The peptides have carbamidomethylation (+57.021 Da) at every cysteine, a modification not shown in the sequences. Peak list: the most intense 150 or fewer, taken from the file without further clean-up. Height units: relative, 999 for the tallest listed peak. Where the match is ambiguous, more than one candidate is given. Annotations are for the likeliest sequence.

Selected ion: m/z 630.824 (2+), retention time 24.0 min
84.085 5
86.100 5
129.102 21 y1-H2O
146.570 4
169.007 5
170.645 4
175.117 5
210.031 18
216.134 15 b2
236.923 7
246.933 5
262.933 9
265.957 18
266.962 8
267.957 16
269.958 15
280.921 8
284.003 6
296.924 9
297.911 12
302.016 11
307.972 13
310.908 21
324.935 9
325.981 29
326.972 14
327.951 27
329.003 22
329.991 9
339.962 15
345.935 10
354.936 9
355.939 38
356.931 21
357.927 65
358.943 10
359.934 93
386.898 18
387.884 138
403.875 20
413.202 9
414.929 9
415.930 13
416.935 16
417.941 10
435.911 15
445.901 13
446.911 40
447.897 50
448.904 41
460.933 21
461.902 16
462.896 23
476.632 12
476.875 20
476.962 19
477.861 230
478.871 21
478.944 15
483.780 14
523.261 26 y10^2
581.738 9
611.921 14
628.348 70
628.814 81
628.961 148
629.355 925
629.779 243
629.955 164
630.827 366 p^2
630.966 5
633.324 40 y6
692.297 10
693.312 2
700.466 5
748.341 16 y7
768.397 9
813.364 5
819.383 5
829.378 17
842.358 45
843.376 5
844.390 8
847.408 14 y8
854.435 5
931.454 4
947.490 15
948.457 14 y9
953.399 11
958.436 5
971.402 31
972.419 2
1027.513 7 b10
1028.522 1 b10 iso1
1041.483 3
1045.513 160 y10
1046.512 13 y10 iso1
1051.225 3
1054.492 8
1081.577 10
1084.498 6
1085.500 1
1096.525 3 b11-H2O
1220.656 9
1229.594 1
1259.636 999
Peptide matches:
* SKPTVDPTSNSK (prob. 90%)
Monoisotopic mass: 1259.6357 Da
Intensity explained: 14%
Residues the ladder does not order: S1-K2, P7-N10, S11-K12

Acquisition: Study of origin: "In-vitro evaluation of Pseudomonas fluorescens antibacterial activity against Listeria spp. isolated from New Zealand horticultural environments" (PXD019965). Species sampled: Pseudomonas fluorescens. The sample: material: cells; medium: BHI broth; time: 24 h growth; extract: whole-cell lysate, tryptic digest. Digestion: trypsin. For these measurements the instrument was TripleTOF 6600.